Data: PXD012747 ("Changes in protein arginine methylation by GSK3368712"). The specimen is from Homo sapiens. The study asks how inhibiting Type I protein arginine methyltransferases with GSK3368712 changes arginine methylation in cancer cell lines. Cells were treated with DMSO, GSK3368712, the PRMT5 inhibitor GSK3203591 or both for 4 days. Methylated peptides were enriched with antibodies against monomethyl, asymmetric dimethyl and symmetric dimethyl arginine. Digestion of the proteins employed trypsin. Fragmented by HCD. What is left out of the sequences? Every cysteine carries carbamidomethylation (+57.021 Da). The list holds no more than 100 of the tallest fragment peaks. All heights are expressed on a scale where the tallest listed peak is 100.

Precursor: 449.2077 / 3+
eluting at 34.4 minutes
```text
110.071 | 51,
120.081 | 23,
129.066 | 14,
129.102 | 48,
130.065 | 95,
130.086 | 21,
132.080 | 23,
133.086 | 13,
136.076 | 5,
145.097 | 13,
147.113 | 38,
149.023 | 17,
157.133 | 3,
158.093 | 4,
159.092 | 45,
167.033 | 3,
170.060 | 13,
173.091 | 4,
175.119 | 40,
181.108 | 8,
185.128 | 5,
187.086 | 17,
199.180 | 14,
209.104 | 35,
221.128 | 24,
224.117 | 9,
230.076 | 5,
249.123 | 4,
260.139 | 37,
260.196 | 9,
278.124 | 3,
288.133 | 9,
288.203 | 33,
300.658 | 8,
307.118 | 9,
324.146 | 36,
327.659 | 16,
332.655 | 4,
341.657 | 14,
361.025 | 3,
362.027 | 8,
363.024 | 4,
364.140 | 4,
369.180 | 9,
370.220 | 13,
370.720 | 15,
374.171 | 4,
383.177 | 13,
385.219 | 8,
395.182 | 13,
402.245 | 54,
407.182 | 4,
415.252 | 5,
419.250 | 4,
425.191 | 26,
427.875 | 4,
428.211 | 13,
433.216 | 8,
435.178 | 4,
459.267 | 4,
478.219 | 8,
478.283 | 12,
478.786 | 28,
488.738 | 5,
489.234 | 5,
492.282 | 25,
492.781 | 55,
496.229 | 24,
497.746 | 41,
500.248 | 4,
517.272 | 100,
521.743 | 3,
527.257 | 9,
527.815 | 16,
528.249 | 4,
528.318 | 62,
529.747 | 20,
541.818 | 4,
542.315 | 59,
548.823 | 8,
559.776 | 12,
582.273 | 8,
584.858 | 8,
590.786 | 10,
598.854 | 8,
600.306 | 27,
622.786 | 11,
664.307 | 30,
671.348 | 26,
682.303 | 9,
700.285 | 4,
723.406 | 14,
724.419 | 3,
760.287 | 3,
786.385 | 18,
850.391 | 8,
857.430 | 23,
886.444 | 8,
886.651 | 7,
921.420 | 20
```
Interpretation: TWHAWM(ox)DNIR (confident, 99%)
Modified residues: oxidation on M6
Calculated mass: 1344.6033 Da
Explained intensity: 43%
Cleavages seen: 9 of 9
Protein match: Valine--tRNA ligase (VARS1, P26640)
Organism: Homo sapiens
Precursor neutral mass: 1344.601 Da
Order not fixed by the main ion series: none
Assignments: 110.071 is imm. H; 158.093 is y1-17; 159.092 is imm. W; 175.119 is y1; 260.139 is a2; 288.133 is b2; 288.203 is y2; 300.658 is y5-64^2+; 324.146 is y5-17^2+; 332.655 is y5^2+; 341.657 is b5^2+; 385.219 is y3-17; 395.182 is WHA internal; 402.245 is y3; 407.182 is b3-18; 425.191 is b3; 427.875 is prec-64^3+; 478.219 is b4-18; 496.229 is b4; 497.746 is y8-64^2+; 500.248 is y4-17; 517.272 is y4; 529.747 is y8^2+; 590.786 is y9-64^2+; 600.306 is y5-64; 622.786 is y9^2+; 664.307 is y5; 682.303 is b5; 786.385 is y6-64; 850.391 is y6; 857.430 is y7-64; 921.420 is y7